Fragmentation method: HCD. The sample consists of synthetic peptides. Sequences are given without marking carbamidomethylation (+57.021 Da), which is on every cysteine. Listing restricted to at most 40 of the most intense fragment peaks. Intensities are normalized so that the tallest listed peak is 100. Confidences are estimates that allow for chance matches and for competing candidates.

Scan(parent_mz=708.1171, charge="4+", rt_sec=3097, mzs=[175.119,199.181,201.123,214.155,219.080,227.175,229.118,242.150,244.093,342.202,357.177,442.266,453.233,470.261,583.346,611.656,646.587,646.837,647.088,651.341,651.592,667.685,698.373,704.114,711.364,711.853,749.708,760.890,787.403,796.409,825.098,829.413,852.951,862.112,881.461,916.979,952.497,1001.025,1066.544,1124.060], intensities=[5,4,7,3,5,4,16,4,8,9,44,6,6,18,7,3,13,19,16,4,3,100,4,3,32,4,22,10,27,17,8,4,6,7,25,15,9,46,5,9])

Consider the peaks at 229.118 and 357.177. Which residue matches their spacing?
The step is 128.059; glutamine (Q) has residue mass 128.059 and matches it.

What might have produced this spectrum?
1) LDQLLDMPAAGLAVQLRHAWNPEDR (almost certain)

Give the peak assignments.
667.685 is y18^3; 1001.025 is y18^2; 357.177 is b3; 787.403 is y21^3; 881.461 is y15^2; 749.708 is y20^3; 470.261 is b4; 796.409 is y13^2; 229.118 is b2; 916.979 is y16^2; 760.890 is y12^2; 952.497 is y17^2; 342.202 is int LLD; 1124.060 is y20^2; 825.098 is y22^3; 244.093 is int DQ; 201.123 is a2; 583.346 is b5; 453.233 is b4-NH3; 442.266 is a4; 852.951 is y14^2; 1066.544 is y19^2; 175.119 is y1; 199.181 is int LL-CO; 242.150 is int QL; 698.373 is b6; 829.413 is b7; 227.175 is int LL; 214.155 is int QL-CO; 611.656 is y16^3

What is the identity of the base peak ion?
What appears at m/z 667.685 is y18^3, namely the last 18 residues (PAAGLAVQLRHAWNPEDR), charge 3+.

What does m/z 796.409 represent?
The signal at m/z 796.409 corresponds to y13^2, namely the last 13 residues (AVQLRHAWNPEDR), charge 2+.